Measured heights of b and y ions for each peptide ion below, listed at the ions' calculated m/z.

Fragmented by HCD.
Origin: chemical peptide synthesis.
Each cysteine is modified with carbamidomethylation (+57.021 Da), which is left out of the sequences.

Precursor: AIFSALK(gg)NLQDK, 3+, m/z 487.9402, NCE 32
147.11	21	y1
185.13	68	b2
262.14	49	y2
332.20	3	b3
390.20	24	y3
419.23	8	b4
430.24	16	y6++
486.78	40	y7++
490.27	2	b5
503.28	31	y4
522.30	28	y8++
565.81	31	y9++
617.33	97	y5
639.35	36	y10++
859.46	100	y6
972.55	47	y7
1043.58	43	y8
1130.62	26	y9

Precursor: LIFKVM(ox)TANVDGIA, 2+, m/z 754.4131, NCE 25
203.14	31	y2
227.18	49	b2
260.16	5	y3
374.24	6	b3
375.19	9	y4
474.26	6	y5
502.34	7	b4
517.79	26	b9++
567.32	38	b10++
588.30	7	y6
601.41	11	b5
624.84	23	b11++
641.33	5	y12++
653.35	100	b12++
709.89	21	b13++
748.44	28	b6
760.38	7	y8
849.49	10	b7
920.53	27	b8
1034.57	27	b9
1133.64	23	b10
1134.58	14	y11
1281.65	14	y12
1305.69	89	b12

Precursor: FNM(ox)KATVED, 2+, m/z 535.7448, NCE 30
134.04	100	y1
262.12	62	b2
263.09	68	y2
355.17	22	b6++
362.16	14	y3
404.70	16	b7++
409.15	24	b3
462.21	19	y8++
469.23	22	b8++
537.25	14	b4
608.29	30	b5
662.34	41	y6
709.33	62	b6
808.40	65	b7
809.37	57	y7
923.41	41	y8
937.44	16	b8

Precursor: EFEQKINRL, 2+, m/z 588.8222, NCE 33
132.10	23	y1
277.12	27	b2
288.20	9	y2
386.25	11	y6++
402.25	64	y3
450.77	12	y7++
515.33	100	y4
523.27	54	b8++
524.30	43	y8++
643.42	92	y5
771.48	66	y6
900.53	74	y7

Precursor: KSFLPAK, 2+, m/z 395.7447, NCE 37
147.11	34	y1
216.13	3	b2
218.15	23	y2
315.20	100	y3
363.20	2	b3
428.29	11	y4
476.29	11	b4
575.36	2	y5
662.39	9	y6

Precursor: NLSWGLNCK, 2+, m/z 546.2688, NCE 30
147.11	3	y1
228.13	36	b2
307.14	10	y2
315.17	8	b3
389.19	3	y6++
421.19	15	y3
534.27	6	y4
558.27	1	b5
591.29	40	y5
777.37	36	y6
864.40	100	y7
977.49	3	y8

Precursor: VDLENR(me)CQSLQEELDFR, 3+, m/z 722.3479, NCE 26
175.12	5	y1
215.10	27	b2
322.19	58	y2
328.19	14	b3
371.20	2	b6++
437.21	22	y3
451.21	2	b7++
457.23	10	b4
468.72	9	y7++
515.24	14	b8++
525.27	8	y8++
550.30	21	y4
558.76	38	b9++
615.30	14	b10++
679.34	63	y5
741.39	7	b6
743.85	17	b12++
797.89	7	y12++
808.38	98	y6
854.91	45	y13++
864.91	2	b14++
901.42	11	b7
919.43	74	y14++
922.43	4	b15++
936.44	100	y7
975.97	58	y15++
1029.48	16	b8
1033.48	59	y16++
1049.53	22	y8
1116.51	21	b9
1136.56	20	y9
1229.59	29	b10
1264.62	2	y10
1357.65	5	b11

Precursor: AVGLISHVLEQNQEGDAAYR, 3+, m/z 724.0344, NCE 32
171.11	39	b2
175.12	13	y1
228.13	30	b3
338.18	21	y2
341.22	11	b4
409.22	12	y3
454.30	3	b5
455.21	2	y8++
480.26	53	y4
510.30	2	b10++
574.33	2	b11++
595.28	11	y5
631.35	4	b12++
652.30	100	y6
678.39	11	b7
695.38	5	b13++
759.90	2	b14++
777.46	22	b8
781.35	70	y7
815.38	5	y14++
858.90	5	y15++
890.55	22	b9
909.41	21	y8
915.44	5	y16++
971.98	1	y17++
1000.50	20	y18++
1019.59	24	b10
1023.45	20	y9
1147.65	12	b11
1151.51	8	y10
1261.69	6	b12
1280.55	8	y11
1393.63	10	y12
1492.70	4	y13
1716.79	1	y15

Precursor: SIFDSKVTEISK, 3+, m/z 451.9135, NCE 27
147.11	5	y1
201.12	11	b2
234.14	8	y2
347.23	3	y3
402.74	2	y7++
446.26	23	y8++
476.27	2	y4
503.77	13	y9++
577.32	100	y5
633.85	3	y11++
676.39	12	y6
804.48	3	y7
891.51	5	y8
1006.54	1	y9

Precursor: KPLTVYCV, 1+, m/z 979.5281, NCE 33
226.15	41	b2
278.12	40	y2
339.24	82	b3
440.29	57	b4
441.18	26	y3
539.36	100	b5
540.25	3	y4
641.30	6	y5
702.42	60	b6
754.38	3	y6
851.43	20	y7
862.45	26	b7

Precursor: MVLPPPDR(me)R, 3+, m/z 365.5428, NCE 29
173.12	10	y2++
175.12	13	y1
231.12	25	b2
279.16	13	y4++
327.69	67	y5++
345.24	10	y2
376.21	100	y6++
432.76	31	y7++
482.29	6	y8++
557.32	9	y4
654.37	17	y5
751.42	2	y6

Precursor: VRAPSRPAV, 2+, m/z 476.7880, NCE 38
118.09	3	y1
189.12	2	y2
256.18	11	b2
286.18	12	y3
313.68	4	y6++
327.21	6	b3
334.20	17	b6++
382.73	1	b7++
418.25	3	b8++
427.25	100	y8++
442.28	2	y4
511.30	6	b5
529.31	4	y5
626.36	29	y6
667.40	1	b6
697.40	38	y7

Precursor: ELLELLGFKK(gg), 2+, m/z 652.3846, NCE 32
243.13	91	b2
261.16	17	y1
356.22	35	b3
389.25	33	y2
410.26	1	y6++
485.26	27	b4
531.32	2	y8++
536.32	22	y3
593.34	100	y4
598.34	13	b5
706.42	70	y5
711.43	2	b6
819.51	50	y6
948.55	42	y7
1043.61	1	b9
1061.64	25	y8

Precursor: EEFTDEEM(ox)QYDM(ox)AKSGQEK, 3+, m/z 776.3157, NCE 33
147.11	21	y1
259.09	100	b2
276.16	22	y2
404.21	6	y3
406.16	6	b3
447.72	11	y8++
461.24	33	y4
505.23	16	y9++
548.27	86	y5
586.77	27	y10++
622.24	9	b5
650.80	19	y11++
676.36	38	y6
724.31	37	y12++
747.40	33	y7
788.83	23	y13++
853.36	23	y14++
894.43	28	y8
910.87	41	y15++
961.39	30	y16++
1009.46	44	y9
1034.93	12	y17++
1172.53	36	y10
1300.58	11	y11
1447.62	5	y12